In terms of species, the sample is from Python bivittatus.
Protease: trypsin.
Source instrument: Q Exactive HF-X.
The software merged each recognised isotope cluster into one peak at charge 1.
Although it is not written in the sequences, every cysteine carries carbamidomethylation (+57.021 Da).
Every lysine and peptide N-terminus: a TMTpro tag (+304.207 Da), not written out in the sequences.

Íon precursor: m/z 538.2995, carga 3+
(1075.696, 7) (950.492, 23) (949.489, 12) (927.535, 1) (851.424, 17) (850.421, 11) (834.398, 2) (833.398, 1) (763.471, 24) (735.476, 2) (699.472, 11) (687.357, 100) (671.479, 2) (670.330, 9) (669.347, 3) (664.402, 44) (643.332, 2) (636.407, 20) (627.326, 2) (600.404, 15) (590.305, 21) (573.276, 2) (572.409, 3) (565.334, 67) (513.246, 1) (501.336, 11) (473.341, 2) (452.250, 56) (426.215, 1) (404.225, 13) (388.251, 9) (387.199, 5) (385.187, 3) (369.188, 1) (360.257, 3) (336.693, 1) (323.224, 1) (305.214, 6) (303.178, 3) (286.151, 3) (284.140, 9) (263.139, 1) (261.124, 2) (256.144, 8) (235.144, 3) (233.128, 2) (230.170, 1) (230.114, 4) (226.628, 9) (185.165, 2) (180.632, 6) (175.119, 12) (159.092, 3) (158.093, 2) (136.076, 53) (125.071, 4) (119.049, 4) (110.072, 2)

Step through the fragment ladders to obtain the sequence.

From precursor m/z 538.2995 and charge 3+, the neutral mass comes to 1611.877 Da.

y series, C-terminal residue first, counted from water plus a proton (19.018):
y1 175.119: +156.101 = R
y2 303.178: +128.059 = Q
y3 404.225: +101.047 = T
y4 590.305: +186.080 = W
y5 687.357: +97.052 = P
y6 850.421: +163.064 = Y
y7 949.489: +99.068 = V
Between the last y ion and the whole peptide (MH+): 663.39 = a gap, not read here

b ladder (N-terminus first), start = proton (1.007):
b1 452.250: +451.243 = M(+15.99) with the terminal +304.21
b2 565.334: +113.084 = L/I
b3 664.402: +99.068 = V
b4 763.471: +99.069 = V

The spectrum is assigned to M[Oxidation]LVVYPWTQR, calculated mass 1611.877 Da. The masses do not tell L from I, so that choice is not read from the ladders.

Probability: 0.99
Labelled peaks: immonium Y 136.08, y1-NH3 158.09, immonium W 159.09, y1 175.12, int. TQ 230.11, int. YP-CO 233.13, int. VY-CO 235.14, int. PW-CO 256.14, int. YP 261.12, int. VY 263.14, int. PW 284.14, y2-NH3 286.15, y2 303.18, cleaved tag 305.21, int. PWT 385.19, y3-NH3 387.20, y3 404.23, b1 452.25, b2-CH4SO 501.34, int. PWTQ 513.25, b2 565.33, y4-NH3 573.28, y4 590.31, b3-CH4SO 600.40, a3 636.41, b3 664.40, y5-H2O 669.35, y5-NH3 670.33, y5 687.36, b4-CH4SO 699.47, a4 735.48, b4 763.47, y6-NH3 833.40, y6 850.42, y7 949.49